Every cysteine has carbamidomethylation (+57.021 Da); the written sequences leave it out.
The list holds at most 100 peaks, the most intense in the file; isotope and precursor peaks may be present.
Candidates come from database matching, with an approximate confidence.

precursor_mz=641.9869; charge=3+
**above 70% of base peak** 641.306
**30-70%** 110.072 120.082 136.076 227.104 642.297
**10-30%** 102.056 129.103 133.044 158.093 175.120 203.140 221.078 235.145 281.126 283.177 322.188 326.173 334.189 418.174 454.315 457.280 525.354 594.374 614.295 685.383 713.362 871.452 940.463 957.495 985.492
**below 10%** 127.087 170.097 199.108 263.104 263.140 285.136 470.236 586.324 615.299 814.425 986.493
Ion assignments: [(418.174, "y3"), (614.295, "y5"), (713.362, "y6"), (470.236, "y8^2+"), (454.315, "b4"), (525.354, "b5"), (685.383, "b6"), (814.425, "b7"), (871.452, "b8"), (985.492, "b9"), (263.104, "y2-H2O"), (334.189, "b6-H2O^2+"), (957.495, "a9"), (199.108, "int PE-CO"), (227.104, "int PE"), (285.136, "int HF"), (326.173, "int PEV"), (102.056, "immonium E"), (110.072, "immonium H"), (120.082, "immonium F"), (133.044, "immonium C(cam)"), (615.299, "y5 13C"), (986.493, "b9 13C")]
First choice: RVVVACEGNPEVPVHFD
Estimated confidence: 99%
Molecular formula: C84H130N24O26S
Theoretical neutral mass: 1922.9309 Da
Explained intensity: 49%
Bond coverage: 9 of 16
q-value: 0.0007
Protein: Ribonuclease 4 (RNASE4, W0UVF5)
Location: 130-146
Residues the ladder does not order: R1-V4, P10-E11, P13-V14, H15-D17

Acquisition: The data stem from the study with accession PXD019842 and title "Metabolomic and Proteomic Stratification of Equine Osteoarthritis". The sample was sourced from Equus caballus. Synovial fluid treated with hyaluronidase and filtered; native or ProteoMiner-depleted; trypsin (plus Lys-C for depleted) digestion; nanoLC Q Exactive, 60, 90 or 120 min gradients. Experimental condition: material: synovial fluid; extract: ProteoMiner depleted. Digested with trypsin. Analysis was carried out on Q Exactive.